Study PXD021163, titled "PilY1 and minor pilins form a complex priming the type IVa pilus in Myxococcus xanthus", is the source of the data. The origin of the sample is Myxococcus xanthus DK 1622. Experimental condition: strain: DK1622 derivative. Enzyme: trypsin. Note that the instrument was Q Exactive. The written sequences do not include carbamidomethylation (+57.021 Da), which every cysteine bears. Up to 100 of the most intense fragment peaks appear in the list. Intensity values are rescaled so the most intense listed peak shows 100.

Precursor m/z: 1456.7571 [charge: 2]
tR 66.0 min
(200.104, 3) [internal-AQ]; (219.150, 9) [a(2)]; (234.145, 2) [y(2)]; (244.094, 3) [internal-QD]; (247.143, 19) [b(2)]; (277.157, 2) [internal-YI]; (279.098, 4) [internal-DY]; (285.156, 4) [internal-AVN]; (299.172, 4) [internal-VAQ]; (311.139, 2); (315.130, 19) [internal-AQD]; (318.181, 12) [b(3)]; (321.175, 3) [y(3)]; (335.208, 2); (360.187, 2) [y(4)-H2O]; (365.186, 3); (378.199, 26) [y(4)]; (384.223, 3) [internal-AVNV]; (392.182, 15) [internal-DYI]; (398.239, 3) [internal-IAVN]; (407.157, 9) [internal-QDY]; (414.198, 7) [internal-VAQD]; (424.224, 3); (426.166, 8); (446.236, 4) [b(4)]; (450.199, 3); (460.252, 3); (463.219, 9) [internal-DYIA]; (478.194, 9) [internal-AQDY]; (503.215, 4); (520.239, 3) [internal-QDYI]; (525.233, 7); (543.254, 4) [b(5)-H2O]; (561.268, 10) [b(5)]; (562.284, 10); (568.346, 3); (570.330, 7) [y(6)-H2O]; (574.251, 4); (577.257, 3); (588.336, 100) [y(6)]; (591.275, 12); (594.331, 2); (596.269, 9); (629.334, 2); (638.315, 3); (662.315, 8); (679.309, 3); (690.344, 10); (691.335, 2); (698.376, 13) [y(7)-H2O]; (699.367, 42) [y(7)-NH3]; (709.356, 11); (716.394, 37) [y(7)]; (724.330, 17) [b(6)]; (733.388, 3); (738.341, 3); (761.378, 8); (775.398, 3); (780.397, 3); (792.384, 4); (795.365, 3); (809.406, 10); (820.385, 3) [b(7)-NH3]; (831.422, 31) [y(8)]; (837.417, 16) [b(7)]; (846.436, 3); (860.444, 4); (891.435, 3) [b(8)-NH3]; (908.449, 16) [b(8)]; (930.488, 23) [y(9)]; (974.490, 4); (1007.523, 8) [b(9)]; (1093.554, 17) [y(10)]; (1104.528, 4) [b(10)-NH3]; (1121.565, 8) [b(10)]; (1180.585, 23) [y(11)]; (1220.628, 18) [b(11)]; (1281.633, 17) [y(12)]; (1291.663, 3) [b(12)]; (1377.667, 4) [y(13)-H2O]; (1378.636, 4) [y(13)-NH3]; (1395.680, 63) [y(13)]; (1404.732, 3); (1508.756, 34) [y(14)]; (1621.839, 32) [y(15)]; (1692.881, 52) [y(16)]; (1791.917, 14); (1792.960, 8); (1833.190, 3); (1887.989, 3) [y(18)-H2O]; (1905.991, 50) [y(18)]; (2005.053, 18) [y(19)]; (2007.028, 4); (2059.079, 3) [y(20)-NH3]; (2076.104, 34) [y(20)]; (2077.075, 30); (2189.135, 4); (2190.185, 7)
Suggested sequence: FVAQDYIAVNVALINTSYVDQPLGSSK
Confidence: almost certain
Modified residues: none
Elemental formula: C132H206N32O42
Error: +1.0 ppm
Share of listed intensity explained: 79%
Bonds covered: 23 of 26
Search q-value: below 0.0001
From protein: Outer membrane beta-barrel domain-containing protein (MXAN_2539, Q1D9B5)
Residues: 222-248
Organism: Myxococcus xanthus
Measured neutral mass: 2911.500 Da
Order not fixed by the main ion series: F1-V2, P22-L23, S26-K27